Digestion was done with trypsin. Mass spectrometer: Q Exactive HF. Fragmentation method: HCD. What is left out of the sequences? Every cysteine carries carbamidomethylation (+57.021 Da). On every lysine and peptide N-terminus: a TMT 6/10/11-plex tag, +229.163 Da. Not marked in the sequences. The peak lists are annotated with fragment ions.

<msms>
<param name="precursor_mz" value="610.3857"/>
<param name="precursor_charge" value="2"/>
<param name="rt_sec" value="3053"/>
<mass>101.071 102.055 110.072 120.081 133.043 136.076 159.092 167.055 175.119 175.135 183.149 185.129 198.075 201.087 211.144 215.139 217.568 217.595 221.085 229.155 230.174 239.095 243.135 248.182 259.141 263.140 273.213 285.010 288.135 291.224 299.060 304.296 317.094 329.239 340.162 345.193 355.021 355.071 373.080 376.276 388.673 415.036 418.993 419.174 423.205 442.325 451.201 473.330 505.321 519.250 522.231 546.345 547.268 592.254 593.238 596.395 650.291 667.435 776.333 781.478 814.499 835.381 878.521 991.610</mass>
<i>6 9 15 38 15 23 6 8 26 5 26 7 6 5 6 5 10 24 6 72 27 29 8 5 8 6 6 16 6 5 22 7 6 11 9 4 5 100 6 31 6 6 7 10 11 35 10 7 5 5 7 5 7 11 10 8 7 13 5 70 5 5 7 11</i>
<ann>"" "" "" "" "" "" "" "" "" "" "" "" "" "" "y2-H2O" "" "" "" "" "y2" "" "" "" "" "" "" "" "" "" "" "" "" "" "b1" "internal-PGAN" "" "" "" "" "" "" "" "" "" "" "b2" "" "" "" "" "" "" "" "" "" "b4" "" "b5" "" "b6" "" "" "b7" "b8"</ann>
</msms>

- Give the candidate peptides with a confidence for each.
  VIPGANPIPL
Probability correct: 0.99

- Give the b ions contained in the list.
  b1, b2, b4, b5, b6, b7 and b8.

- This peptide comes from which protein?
  Insulin receptor substrate 4 (AABR07040887.1, A0ABK0LYC9), residues 910 to 919 (other genes whose proteins hold it: 1).